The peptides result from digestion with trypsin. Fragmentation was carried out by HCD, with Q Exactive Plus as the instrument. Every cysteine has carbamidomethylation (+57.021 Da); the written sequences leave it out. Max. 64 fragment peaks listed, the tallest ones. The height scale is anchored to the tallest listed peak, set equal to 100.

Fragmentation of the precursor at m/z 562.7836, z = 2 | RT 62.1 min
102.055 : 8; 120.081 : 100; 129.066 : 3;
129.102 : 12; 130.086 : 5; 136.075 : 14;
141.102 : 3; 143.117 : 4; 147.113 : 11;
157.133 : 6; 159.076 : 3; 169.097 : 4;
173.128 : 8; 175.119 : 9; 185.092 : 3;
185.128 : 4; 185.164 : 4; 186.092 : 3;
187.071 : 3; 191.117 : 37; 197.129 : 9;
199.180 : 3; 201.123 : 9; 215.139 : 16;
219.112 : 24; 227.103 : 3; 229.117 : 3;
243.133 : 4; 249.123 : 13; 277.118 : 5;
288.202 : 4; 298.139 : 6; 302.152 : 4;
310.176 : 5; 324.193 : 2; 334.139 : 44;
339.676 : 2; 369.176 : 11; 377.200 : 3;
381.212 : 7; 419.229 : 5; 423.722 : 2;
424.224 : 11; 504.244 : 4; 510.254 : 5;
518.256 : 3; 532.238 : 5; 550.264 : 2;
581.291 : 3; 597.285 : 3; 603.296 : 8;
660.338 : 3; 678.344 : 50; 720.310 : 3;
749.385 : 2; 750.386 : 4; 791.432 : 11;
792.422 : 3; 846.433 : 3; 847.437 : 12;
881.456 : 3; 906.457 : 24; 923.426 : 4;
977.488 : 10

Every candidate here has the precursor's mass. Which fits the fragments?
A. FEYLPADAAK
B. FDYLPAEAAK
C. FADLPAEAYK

C, which is FADLPAEAYK. Matching the b and y ions to the spectrum gives 3 for A, 2 for B and 12 for C.

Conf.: confident, 99%
Assigned peaks:
147.113,y1
310.176,y2
381.212,y3
510.254,y4
581.291,y5
678.344,y6
339.676,y6++
791.432,y7
906.457,y8
977.488,y9
219.112,b2
334.139,b3
129.102,y1-H2O
130.086,y1-NH3
660.338,y6-H2O
191.117,a2
141.102,int PA-CO
159.076,int AD-CO
169.097,int PA
187.071,int AD
201.123,int DL-CO
229.117,int DL
298.139,int PAE
369.176,int PAEA
532.238,int PAEAY
102.055,imm(E)
120.081,imm(F)
136.075,imm(Y)